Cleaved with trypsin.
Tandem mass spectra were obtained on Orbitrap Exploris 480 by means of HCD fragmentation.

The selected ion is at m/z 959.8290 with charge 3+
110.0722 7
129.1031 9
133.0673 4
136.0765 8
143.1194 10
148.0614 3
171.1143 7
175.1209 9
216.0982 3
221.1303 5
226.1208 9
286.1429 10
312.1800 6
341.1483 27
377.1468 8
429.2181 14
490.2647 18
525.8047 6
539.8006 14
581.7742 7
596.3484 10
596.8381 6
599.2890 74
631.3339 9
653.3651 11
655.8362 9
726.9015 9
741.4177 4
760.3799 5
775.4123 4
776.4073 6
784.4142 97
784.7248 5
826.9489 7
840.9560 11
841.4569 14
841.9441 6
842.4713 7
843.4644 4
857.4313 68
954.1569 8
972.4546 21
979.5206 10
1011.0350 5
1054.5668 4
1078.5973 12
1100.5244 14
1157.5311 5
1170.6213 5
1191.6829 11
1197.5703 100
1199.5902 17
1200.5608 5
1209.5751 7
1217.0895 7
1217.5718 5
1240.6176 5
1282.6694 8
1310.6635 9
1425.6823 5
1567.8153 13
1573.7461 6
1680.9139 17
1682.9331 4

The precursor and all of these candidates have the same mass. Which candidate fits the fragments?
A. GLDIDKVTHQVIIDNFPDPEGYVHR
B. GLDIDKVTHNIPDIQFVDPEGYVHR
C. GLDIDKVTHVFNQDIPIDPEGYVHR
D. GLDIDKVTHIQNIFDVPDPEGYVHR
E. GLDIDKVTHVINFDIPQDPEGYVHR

The answer is E. Counting the matched b and y ions gives 14 for A, 14 for B, 16 for C, 14 for D and 30 for E.

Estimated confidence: 99%
Matched peaks:
175.1209 y1
312.1800 y2
631.3339 y5
760.3799 y6
857.4313 y7
429.2181 y7++
972.4546 y8
1100.5244 y9
1197.5703 y10
599.2890 y10++
1310.6635 y11
655.8362 y11++
1425.6823 y12
171.1143 b2
286.1429 b3
741.4177 b7
842.4713 b8
979.5206 b9
490.2647 b9++
1078.5973 b10
539.8006 b10++
1191.6829 b11
596.3484 b11++
653.3651 b12++
726.9015 b13++
1567.8153 b14
784.4142 b14++
1680.9139 b15
840.9560 b15++
1011.0350 b18++
775.4123 b14-H2O++
143.1194 a2
954.1569 parent-NH3+++
226.1208 int. PQ
341.1483 int. PQD
377.1468 int. NFD
110.0722 H immonium
136.0765 Y immonium
841.4569 b15++ isotope